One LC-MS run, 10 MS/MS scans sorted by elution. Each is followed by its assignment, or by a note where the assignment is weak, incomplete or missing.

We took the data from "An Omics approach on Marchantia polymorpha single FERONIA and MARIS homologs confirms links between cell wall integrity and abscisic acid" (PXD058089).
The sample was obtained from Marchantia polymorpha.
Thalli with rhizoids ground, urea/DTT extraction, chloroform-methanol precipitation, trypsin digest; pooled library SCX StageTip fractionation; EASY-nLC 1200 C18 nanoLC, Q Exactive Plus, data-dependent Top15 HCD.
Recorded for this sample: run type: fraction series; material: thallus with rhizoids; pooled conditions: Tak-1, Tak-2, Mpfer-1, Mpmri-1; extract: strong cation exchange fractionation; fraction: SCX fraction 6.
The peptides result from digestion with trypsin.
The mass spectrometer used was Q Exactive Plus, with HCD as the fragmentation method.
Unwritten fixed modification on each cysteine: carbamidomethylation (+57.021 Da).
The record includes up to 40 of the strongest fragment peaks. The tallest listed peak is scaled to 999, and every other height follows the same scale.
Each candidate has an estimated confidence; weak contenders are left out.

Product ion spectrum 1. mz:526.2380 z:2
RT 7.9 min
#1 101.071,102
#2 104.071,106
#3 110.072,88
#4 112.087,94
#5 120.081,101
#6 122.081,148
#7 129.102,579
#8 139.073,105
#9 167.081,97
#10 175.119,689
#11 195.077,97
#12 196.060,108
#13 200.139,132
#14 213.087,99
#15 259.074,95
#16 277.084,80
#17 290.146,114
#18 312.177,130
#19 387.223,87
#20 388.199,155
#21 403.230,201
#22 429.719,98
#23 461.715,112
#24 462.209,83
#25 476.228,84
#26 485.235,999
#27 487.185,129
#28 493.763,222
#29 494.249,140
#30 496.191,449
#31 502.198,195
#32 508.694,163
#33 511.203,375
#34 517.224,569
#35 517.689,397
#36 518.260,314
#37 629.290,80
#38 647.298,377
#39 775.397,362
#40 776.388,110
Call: EM(+15.99)KEDIDR
Est. probability: 0.99
Modified residues: oxidation on M2
Calculated mass: 1050.4652 Da
Precursor error: -3.5 ppm
Intensity explained: 33%
Measured neutral mass: 1050.461 Da
Peak identities:
#1 101.071,102 "?"
#2 104.071,106 "?"
#3 110.072,88 "?"
#4 112.087,94 "Imm-R-NH3"
#5 120.081,101 "?"
#6 122.081,148 "?"
#7 129.102,579 "?"
#8 139.073,105 "?"
#9 167.081,97 "?"
#10 175.119,689 "y_1"
#11 195.077,97 "?"
#12 196.060,108 "?"
#13 200.139,132 "?"
#14 213.087,99 "b_2-CH4SO"
#15 259.074,95 "b_2-H2O"
#16 277.084,80 "b_2"
#17 290.146,114 "y_2"
#18 312.177,130 "?"
#19 387.223,87 "?"
#20 388.199,155 "y_6^2+"
#21 403.230,201 "y_3"
#22 429.719,98 "y_7-CH4SO^2+"
#23 461.715,112 "y_7^2+"
#24 462.209,83 "?"
#25 476.228,84 "?"
#26 485.235,999 "?"
#27 487.185,129 "?"
#28 493.763,222 "?"
#29 494.249,140 "?"
#30 496.191,449 "?"
#31 502.198,195 "?"
#32 508.694,163 "?"
#33 511.203,375 "?"
#34 517.224,569 "?"
#35 517.689,397 "?"
#36 518.260,314 "y_4"
#37 629.290,80 "y_5-H2O"
#38 647.298,377 "y_5"
#39 775.397,362 "y_6"
#40 776.388,110 "?"

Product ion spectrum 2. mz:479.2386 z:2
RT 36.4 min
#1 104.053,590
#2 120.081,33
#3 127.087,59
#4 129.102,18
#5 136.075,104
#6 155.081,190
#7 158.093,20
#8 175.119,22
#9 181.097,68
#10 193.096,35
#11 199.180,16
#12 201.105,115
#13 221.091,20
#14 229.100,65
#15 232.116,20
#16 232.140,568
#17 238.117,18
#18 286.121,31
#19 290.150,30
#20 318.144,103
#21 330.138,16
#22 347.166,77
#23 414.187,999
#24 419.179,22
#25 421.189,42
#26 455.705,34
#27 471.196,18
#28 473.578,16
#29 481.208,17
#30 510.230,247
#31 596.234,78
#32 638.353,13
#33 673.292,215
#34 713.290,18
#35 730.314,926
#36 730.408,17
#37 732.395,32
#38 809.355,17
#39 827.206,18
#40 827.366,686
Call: unknown
Measured neutral mass: 956.463 Da
Some peaks fit a peptide that may have been co-isolated: MPGYYDGR (2+), giving y_1 175.12, b_2 229.10, y_2 232.14, b_3 286.12, y_3 347.17, y_4 510.23, y_5 673.29, y_6 730.31, y_7 827.37

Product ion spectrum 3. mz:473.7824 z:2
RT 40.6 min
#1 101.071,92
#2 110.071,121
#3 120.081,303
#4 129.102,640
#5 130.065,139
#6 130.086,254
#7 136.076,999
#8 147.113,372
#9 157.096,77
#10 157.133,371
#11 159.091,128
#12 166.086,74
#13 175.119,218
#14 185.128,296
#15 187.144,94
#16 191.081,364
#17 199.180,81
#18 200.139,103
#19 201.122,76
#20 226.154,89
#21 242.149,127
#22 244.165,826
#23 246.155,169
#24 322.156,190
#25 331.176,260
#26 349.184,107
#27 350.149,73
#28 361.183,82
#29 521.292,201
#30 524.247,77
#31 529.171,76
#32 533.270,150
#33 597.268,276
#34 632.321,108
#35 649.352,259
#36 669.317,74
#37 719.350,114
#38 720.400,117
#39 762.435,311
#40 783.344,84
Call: ALIQSSSLK
Est. probability: 0.90
Modified residues: none
Calculated mass: 945.5495 Da
Precursor error: +0.8 ppm
Intensity explained: 34%
Measured neutral mass: 945.550 Da
Peak identities:
#1 101.071,92 "Imm-Q"
#2 110.071,121 "?"
#3 120.081,303 "?"
#4 129.102,640 "y_1-H2O"
#5 130.065,139 "?"
#6 130.086,254 "y_1-NH3"
#7 136.076,999 "?"
#8 147.113,372 "y_1"
#9 157.096,77 "?"
#10 157.133,371 "a_2"
#11 159.091,128 "?"
#12 166.086,74 "?"
#13 175.119,218 "?"
#14 185.128,296 "b_2"
#15 187.144,94 "?"
#16 191.081,364 "?"
#17 199.180,81 "?"
#18 200.139,103 "?"
#19 201.122,76 "?"
#20 226.154,89 "?"
#21 242.149,127 "?"
#22 244.165,826 "?"
#23 246.155,169 "?"
#24 322.156,190 "?"
#25 331.176,260 "?"
#26 349.184,107 "?"
#27 350.149,73 "?"
#28 361.183,82 "?"
#29 521.292,201 "y_5"
#30 524.247,77 "?"
#31 529.171,76 "?"
#32 533.270,150 "?"
#33 597.268,276 "?"
#34 632.321,108 "y_6-NH3"
#35 649.352,259 "y_6"
#36 669.317,74 "?"
#37 719.350,114 "?"
#38 720.400,117 "?"
#39 762.435,311 "y_7"
#40 783.344,84 "?"

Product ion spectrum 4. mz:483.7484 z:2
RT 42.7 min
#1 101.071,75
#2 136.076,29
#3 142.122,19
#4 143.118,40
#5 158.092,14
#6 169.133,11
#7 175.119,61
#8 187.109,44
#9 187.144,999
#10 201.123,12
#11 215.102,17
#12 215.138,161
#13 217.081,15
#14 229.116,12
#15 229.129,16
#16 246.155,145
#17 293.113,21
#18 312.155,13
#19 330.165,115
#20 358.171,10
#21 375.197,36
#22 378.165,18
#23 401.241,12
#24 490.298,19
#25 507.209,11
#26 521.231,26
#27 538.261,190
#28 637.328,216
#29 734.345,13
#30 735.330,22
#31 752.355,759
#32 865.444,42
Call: TLDVYEAR
Est. probability: 0.99
Modified residues: none
Calculated mass: 965.4818 Da
Precursor error: +0.5 ppm
Intensity explained: 94%
Measured neutral mass: 965.482 Da
Peak identities:
#1 101.071,75 "?"
#2 136.076,29 "Imm-Y"
#3 142.122,19 "?"
#4 143.118,40 "?"
#5 158.092,14 "y_1-NH3"
#6 169.133,11 "?"
#7 175.119,61 "y_1"
#8 187.109,44 "int(DV-CO)"
#9 187.144,999 "a_2"
#10 201.123,12 "int(LD-CO)"
#11 215.102,17 "int(DV)"
#12 215.138,161 "b_2"
#13 217.081,15 "?"
#14 229.116,12 "int(LD)"
#15 229.129,16 "y_2-NH3"
#16 246.155,145 "y_2"
#17 293.113,21 "int(YE)"
#18 312.155,13 "b_3-H2O"
#19 330.165,115 "b_3"
#20 358.171,10 "y_3-NH3"
#21 375.197,36 "y_3"
#22 378.165,18 "int(DVY)"
#23 401.241,12 "?"
#24 490.298,19 "?"
#25 507.209,11 "int(DVYE)"
#26 521.231,26 "y_4-NH3"
#27 538.261,190 "y_4"
#28 637.328,216 "y_5"
#29 734.345,13 "y_6-H2O"
#30 735.330,22 "y_6-NH3"
#31 752.355,759 "y_6"
#32 865.444,42 "y_7"

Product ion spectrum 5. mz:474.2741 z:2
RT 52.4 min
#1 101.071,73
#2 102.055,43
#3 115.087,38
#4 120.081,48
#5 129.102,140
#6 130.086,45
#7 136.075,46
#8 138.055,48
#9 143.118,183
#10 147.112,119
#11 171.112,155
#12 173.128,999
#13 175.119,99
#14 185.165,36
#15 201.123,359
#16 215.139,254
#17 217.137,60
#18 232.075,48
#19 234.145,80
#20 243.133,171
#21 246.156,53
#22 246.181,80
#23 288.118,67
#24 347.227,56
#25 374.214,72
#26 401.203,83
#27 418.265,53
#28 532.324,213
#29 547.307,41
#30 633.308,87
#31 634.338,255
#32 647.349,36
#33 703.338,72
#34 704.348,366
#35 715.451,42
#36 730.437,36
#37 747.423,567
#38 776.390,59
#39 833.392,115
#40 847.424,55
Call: TVIEALSSK
Est. probability: 0.70
Measured neutral mass: 946.534 Da
Peak identities:
#1 101.071,73 "?"
#2 102.055,43 "Imm-E"
#3 115.087,38 "?"
#4 120.081,48 "?"
#5 129.102,140 "y_1-H2O"
#6 130.086,45 "y_1-NH3"
#7 136.075,46 "?"
#8 138.055,48 "?"
#9 143.118,183 "?"
#10 147.112,119 "y_1"
#11 171.112,155 "?"
#12 173.128,999 "a_2"
#13 175.119,99 "?"
#14 185.165,36 "?"
#15 201.123,359 "b_2"
#16 215.139,254 "int(IE-CO)"
#17 217.137,60 "?"
#18 232.075,48 "?"
#19 234.145,80 "y_2"
#20 243.133,171 "int(IE)"
#21 246.156,53 "?"
#22 246.181,80 "?"
#23 288.118,67 "?"
#24 347.227,56 "?"
#25 374.214,72 "y_7^2+"
#26 401.203,83 "int(EALS)"
#27 418.265,53 "?"
#28 532.324,213 "?"
#29 547.307,41 "?"
#30 633.308,87 "?"
#31 634.338,255 "y_6"
#32 647.349,36 "?"
#33 703.338,72 "?"
#34 704.348,366 "?"
#35 715.451,42 "?"
#36 730.437,36 "?"
#37 747.423,567 "y_7"
#38 776.390,59 "?"
#39 833.392,115 "?"
#40 847.424,55 "?"
Likely also present: VAEDPIFR (2+), giving b_2 171.11, y_1 175.12, y_4 532.32, y_5 647.35, y_6 776.39, y_7 847.42

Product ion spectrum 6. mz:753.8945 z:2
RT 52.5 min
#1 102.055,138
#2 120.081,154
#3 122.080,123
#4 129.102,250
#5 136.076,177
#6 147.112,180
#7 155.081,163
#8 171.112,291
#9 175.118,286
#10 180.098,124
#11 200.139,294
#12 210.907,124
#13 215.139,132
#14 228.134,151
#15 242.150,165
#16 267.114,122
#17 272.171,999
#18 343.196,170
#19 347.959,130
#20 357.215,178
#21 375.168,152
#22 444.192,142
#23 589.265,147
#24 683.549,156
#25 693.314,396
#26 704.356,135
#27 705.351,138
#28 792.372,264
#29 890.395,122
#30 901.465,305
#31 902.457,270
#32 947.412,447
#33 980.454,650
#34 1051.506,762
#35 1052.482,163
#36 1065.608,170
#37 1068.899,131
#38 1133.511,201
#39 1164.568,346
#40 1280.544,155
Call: VAATLASTVASGESSR
Est. probability: 0.98
Modified residues: none
Calculated mass: 1505.7686 Da
Precursor error: +3.9 ppm
Intensity explained: 38%
Measured neutral mass: 1505.774 Da
Peak identities:
#1 102.055,138 "Imm-E"
#2 120.081,154 "?"
#3 122.080,123 "?"
#4 129.102,250 "?"
#5 136.076,177 "?"
#6 147.112,180 "?"
#7 155.081,163 "?"
#8 171.112,291 "b_2"
#9 175.118,286 "y_1"
#10 180.098,124 "?"
#11 200.139,294 "?"
#12 210.907,124 "?"
#13 215.139,132 "?"
#14 228.134,151 "?"
#15 242.150,165 "b_3"
#16 267.114,122 "?"
#17 272.171,999 "?"
#18 343.196,170 "b_4"
#19 347.959,130 "?"
#20 357.215,178 "?"
#21 375.168,152 "?"
#22 444.192,142 "?"
#23 589.265,147 "?"
#24 683.549,156 "?"
#25 693.314,396 "y_7"
#26 704.356,135 "y_15^2+"
#27 705.351,138 "?"
#28 792.372,264 "y_8"
#29 890.395,122 "?"
#30 901.465,305 "?"
#31 902.457,270 "?"
#32 947.412,447 "?"
#33 980.454,650 "y_10"
#34 1051.506,762 "y_11"
#35 1052.482,163 "?"
#36 1065.608,170 "?"
#37 1068.899,131 "?"
#38 1133.511,201 "?"
#39 1164.568,346 "y_12"
#40 1280.544,155 "?"

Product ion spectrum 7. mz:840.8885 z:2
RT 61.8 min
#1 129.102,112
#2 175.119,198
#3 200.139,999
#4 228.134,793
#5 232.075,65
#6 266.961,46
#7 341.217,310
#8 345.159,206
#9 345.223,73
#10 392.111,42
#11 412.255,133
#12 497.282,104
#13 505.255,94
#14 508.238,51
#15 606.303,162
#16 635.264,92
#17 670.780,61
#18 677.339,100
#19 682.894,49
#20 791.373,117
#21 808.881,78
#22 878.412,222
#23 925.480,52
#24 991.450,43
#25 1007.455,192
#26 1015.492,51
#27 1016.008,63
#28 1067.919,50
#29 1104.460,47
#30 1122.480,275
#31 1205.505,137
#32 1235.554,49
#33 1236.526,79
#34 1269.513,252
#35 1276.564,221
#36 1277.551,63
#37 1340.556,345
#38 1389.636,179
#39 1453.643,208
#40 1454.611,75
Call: unidentified
Measured neutral mass: 1679.762 Da

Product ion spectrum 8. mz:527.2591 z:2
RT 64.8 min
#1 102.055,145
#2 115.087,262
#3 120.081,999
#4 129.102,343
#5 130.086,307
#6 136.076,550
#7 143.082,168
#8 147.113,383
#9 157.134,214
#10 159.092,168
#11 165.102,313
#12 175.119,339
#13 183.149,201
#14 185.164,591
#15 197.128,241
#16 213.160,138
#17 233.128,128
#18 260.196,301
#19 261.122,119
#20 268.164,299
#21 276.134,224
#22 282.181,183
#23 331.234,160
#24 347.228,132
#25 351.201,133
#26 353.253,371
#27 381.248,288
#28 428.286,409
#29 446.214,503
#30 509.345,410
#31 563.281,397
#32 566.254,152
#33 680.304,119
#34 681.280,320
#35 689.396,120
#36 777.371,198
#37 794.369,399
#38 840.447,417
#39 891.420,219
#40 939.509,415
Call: unknown
Measured neutral mass: 1052.504 Da

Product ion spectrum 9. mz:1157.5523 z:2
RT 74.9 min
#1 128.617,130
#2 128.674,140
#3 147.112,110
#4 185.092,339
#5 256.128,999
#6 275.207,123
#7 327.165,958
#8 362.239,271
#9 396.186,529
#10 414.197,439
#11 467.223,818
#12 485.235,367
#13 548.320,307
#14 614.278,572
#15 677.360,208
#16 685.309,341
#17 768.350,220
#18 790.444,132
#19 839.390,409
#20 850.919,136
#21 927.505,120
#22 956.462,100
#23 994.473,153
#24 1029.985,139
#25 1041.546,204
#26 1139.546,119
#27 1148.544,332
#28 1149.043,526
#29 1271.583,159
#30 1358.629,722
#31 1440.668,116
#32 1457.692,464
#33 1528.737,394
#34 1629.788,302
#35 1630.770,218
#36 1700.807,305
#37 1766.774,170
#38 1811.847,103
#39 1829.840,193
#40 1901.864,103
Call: unidentified
Measured neutral mass: 2313.090 Da

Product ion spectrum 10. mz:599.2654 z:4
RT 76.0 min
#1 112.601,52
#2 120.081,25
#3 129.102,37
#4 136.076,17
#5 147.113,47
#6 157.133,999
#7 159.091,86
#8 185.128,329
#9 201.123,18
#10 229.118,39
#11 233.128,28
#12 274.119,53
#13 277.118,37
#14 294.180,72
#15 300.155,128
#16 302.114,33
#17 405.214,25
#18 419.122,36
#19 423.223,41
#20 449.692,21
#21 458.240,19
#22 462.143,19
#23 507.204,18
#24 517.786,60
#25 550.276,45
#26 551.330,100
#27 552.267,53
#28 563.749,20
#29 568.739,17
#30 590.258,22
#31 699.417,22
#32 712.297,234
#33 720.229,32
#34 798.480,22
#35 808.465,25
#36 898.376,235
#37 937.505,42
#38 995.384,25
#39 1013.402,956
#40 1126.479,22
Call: no peptide assigned
Measured neutral mass: 2393.032 Da